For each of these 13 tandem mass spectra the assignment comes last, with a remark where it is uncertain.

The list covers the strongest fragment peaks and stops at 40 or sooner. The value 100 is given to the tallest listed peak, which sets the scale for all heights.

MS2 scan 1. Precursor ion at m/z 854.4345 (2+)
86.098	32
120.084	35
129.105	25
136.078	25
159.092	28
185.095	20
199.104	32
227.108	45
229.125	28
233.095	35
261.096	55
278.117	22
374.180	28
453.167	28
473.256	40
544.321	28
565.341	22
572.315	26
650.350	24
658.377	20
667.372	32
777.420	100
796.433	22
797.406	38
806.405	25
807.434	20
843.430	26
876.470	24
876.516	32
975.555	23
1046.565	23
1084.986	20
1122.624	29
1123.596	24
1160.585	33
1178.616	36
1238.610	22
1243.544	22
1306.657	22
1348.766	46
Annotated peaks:
777.420 y7
233.095 a2
86.098 imm(L/I)
1122.624 y10
572.315 internal PEFVV
876.470 y8
975.555 y9
565.341 y5
1238.610 b11-18
Ranking: {"EMVPEFVVPDLTGFK": "65%"}
Precursor neutral mass: 1706.854 Da

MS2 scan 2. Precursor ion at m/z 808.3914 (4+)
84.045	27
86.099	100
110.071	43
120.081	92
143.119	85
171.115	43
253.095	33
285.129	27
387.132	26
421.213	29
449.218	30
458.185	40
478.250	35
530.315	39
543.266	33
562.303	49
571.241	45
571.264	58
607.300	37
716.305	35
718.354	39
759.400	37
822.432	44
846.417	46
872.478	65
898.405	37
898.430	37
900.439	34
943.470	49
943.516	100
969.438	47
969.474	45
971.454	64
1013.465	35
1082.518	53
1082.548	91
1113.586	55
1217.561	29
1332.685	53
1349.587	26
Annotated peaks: no assignments
Ranking: no reliable match
Precursor neutral mass: 3229.536 Da

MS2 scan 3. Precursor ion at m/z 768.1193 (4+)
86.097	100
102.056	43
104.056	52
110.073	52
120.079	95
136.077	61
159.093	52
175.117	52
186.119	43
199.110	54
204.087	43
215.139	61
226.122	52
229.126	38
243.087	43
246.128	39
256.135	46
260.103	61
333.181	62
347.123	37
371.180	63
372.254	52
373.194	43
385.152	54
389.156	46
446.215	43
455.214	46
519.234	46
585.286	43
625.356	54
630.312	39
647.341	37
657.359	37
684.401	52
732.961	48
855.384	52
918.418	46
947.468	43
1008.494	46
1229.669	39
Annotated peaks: no assignments
Ranking: no confident match
Precursor neutral mass: 3068.448 Da

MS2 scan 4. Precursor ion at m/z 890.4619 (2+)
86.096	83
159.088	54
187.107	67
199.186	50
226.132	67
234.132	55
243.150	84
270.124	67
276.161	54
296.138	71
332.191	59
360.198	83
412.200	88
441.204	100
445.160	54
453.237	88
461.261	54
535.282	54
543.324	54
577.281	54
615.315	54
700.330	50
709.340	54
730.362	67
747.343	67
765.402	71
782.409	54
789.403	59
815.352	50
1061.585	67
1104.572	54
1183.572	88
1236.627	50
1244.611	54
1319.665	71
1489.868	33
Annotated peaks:
86.096 imm(L/I)
360.198 y3
730.362 y7
615.315 y6
1236.627 b11
Ranking: {"LDQNQPRVVDASPGQR": "55%"}
Precursor neutral mass: 1778.909 Da

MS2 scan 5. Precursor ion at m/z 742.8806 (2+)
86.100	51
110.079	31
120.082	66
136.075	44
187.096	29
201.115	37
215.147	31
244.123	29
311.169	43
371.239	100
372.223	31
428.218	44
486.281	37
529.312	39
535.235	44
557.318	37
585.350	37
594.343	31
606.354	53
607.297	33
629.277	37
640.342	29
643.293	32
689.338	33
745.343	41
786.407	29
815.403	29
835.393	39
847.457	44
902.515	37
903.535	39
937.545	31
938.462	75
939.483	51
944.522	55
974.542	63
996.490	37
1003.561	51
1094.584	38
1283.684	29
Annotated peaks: no assignments
Ranking: none found
Precursor neutral mass: 1483.747 Da

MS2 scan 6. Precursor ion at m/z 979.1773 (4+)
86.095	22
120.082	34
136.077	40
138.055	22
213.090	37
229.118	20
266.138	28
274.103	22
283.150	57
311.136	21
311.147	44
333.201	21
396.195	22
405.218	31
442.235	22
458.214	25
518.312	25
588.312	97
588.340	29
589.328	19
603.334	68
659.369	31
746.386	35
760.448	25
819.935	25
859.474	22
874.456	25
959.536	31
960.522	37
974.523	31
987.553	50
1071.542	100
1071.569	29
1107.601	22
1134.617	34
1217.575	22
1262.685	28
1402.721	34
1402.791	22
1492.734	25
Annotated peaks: no assignments
Ranking: unknown
Precursor neutral mass: 3912.680 Da

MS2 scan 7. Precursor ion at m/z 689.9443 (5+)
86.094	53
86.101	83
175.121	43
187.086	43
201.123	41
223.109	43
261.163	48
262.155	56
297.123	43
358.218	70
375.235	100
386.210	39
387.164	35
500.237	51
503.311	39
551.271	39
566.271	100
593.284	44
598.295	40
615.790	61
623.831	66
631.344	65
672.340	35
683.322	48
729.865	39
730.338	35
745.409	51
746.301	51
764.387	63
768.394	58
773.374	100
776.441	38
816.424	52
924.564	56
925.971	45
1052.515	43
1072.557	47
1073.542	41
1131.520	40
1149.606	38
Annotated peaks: no assignments
Ranking: unassigned
Precursor neutral mass: 3444.685 Da

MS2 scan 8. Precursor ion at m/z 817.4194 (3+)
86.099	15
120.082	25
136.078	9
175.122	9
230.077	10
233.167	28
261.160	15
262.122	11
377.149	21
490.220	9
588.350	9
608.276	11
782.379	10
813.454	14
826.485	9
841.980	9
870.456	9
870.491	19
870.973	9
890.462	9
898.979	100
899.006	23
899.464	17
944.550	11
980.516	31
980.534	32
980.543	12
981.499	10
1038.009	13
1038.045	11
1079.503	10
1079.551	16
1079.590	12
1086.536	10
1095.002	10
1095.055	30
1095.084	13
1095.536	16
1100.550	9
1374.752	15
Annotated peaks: no assignments
Ranking: unidentified
Precursor neutral mass: 2449.236 Da

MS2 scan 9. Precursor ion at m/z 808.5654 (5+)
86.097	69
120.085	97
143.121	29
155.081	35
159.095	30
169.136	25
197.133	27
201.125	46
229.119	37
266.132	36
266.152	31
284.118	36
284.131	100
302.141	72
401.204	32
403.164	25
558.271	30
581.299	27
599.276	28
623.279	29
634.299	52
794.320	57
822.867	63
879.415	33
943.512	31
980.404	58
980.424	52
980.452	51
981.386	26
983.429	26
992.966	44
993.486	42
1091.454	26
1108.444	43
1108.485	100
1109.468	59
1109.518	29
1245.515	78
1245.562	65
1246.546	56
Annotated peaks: no assignments
Ranking: unknown
Precursor neutral mass: 4037.791 Da

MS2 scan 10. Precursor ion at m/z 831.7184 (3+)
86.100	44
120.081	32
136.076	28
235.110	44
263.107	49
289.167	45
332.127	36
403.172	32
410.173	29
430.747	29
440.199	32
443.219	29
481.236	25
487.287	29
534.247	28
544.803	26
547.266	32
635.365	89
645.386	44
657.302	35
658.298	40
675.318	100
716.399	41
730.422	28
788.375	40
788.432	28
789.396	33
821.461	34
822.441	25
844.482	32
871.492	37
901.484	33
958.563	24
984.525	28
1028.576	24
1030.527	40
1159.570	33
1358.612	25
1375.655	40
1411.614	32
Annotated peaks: no assignments
Ranking: no reliable match
Precursor neutral mass: 2492.133 Da

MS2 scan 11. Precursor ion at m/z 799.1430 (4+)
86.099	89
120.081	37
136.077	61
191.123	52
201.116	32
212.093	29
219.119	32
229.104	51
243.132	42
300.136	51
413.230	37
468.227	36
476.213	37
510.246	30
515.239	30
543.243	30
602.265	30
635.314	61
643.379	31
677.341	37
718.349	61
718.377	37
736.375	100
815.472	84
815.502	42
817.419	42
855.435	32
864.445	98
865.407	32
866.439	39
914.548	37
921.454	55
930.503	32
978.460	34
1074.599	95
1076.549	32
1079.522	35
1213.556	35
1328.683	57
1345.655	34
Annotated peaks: no assignments
Ranking: unknown
Precursor neutral mass: 3192.543 Da

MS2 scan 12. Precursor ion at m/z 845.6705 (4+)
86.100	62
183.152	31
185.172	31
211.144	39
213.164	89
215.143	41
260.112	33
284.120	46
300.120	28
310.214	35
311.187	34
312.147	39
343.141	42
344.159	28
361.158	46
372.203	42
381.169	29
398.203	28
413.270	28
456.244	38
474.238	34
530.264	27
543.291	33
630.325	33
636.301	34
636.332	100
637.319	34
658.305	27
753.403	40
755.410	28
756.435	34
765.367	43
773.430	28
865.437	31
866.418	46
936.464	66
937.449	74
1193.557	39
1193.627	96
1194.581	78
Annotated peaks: no assignments
Ranking: not identified
Precursor neutral mass: 3378.653 Da

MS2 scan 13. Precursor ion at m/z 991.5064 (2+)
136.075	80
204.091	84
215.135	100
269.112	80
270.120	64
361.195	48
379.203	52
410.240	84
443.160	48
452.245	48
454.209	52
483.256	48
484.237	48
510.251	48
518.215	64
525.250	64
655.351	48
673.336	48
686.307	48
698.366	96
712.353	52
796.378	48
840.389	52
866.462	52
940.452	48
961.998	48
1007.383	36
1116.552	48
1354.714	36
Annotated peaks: no assignments
Ranking: no reliable match
Precursor neutral mass: 1980.998 Da

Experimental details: Biological source: Homo sapiens. Digestion of the proteins employed trypsin. Recorded on TripleTOF 5600.